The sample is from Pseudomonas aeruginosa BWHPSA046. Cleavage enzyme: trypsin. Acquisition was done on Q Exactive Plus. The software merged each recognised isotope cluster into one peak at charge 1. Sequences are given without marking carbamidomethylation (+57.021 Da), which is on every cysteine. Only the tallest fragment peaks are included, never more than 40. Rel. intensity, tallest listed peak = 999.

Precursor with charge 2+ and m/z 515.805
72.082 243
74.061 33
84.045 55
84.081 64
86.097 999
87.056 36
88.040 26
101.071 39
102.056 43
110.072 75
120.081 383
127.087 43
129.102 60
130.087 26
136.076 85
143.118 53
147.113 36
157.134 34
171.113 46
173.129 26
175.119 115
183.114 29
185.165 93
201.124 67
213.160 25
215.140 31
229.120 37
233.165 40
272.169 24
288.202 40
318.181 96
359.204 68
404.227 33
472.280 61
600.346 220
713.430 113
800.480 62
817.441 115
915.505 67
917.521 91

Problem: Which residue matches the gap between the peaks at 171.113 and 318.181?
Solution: It works out to 147.068, which fits phenylalanine (F) (residue mass 147.068).

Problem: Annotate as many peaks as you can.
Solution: 175.119 y1 | 272.169 y2 | 359.204 y3 | 600.346 y5 | 713.430 y6 | 917.521 y8 | 171.113 b2 | 318.181 b3 | 143.118 a2 | 173.129 internal-IS-CO | 183.114 internal-IS-H2O | 201.124 internal-IS | 84.045 Q-NH3 immonium | 86.097 L/I immonium | 101.071 Q immonium | 120.081 F immonium

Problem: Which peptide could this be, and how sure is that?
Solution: LGFIQISPR
Estimated confidence: very strong
Runners-up: -

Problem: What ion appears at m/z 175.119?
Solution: At m/z 175.119: y1, corresponding to the last residue (R), charge 1+.

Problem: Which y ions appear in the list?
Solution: y1, y2, y3, y5, y6 and y8.